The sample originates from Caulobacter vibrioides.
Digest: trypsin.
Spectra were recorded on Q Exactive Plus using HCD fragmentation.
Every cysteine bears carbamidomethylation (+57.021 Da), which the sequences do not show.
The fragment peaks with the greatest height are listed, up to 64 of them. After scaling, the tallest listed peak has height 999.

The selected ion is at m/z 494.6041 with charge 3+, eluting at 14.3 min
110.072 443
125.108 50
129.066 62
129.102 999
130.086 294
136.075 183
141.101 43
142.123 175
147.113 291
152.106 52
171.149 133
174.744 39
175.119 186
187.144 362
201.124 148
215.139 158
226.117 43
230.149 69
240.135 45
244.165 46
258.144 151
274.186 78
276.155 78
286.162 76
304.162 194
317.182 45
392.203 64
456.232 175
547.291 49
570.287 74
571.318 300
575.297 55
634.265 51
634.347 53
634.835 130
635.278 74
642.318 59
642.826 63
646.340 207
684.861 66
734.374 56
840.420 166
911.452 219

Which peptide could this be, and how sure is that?
LTKDIAGHAGEIEK
Confidence: almost certain

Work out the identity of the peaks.
147.11 is y1 +K; 276.16 is y2 +E; 575.30 is y5 +GEI; 646.34 is y6 +A; 392.20 is y7^2 +H; 840.42 is y8 +G; 911.45 is y9 +A; 456.23 is y9^2; 570.29 is y11^2 +DI; 684.86 is y13^2 +TK; 215.14 is b2 +LT; 129.10 is y1-H2O; 130.09 is y1-NH3; 258.14 is y2-H2O; 187.14 is a2; 129.07 is AG internal; 230.15 is TK internal; 110.07 is immonium H

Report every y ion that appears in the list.
y1, y2, y5, y6, y7, y8, y9, y11 and y13.

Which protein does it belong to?
Valine--tRNA ligase (valS, Q9A8N3), residues 846 to 859.

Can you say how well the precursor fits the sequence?
m/z calculated: 494.6035. Resulting error: +1.3 ppm.

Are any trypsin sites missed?
1 left uncut: after K3.